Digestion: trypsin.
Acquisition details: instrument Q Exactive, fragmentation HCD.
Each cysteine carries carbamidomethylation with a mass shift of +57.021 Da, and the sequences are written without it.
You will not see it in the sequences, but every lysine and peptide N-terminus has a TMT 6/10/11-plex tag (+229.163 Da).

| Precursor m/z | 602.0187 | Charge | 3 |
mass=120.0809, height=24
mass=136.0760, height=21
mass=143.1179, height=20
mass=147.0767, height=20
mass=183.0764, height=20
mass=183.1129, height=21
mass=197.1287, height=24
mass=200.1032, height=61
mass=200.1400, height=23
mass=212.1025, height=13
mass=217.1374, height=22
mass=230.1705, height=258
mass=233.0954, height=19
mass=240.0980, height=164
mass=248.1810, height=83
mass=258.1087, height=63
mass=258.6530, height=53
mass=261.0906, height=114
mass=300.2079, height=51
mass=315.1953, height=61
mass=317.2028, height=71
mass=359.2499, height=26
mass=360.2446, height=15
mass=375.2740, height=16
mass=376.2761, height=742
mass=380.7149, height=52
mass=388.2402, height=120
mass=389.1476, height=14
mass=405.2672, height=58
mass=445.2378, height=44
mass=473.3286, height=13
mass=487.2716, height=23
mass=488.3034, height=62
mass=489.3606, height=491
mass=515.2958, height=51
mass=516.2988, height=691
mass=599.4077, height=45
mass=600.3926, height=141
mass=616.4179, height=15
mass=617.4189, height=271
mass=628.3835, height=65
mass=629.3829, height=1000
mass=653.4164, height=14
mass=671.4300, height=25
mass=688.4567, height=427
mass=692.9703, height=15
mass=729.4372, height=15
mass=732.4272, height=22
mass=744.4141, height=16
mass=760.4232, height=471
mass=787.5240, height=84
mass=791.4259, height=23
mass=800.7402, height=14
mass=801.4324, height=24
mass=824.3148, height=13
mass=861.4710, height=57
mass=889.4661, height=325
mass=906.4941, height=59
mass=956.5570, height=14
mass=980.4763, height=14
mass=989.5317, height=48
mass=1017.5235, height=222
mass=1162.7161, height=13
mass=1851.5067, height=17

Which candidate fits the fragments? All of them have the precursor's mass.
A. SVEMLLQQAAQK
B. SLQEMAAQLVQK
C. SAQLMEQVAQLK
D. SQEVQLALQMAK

Option C.

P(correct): 0.99
Peak assignments: 629.3829 -> b4 | 376.2761 -> y1 | 516.2988 -> b3 | 489.3606 -> y2 | 760.4232 -> b5 | 688.4567 -> y4 | 889.4661 -> b6 | 617.4189 -> y3 | 230.1705 -> cleaved tag | 1017.5235 -> b7 | 240.0980 -> EQ-H2O internal | 600.3926 -> y3-NH3 | 388.2402 -> b2 | 261.0906 -> ME internal | 787.5240 -> y5 | 317.2028 -> b1 | 258.1087 -> EQ internal | 488.3034 -> a3 | 200.1032 -> AQ internal | 861.4710 -> a6 | 989.5317 -> a7 | 599.4077 -> y3-H2O | 359.2499 -> y1-NH3 | 671.4300 -> y4-NH3 | 732.4272 -> a5 | 233.0954 -> ME-CO internal | 360.2446 -> a2 | 389.1476 -> MEQ internal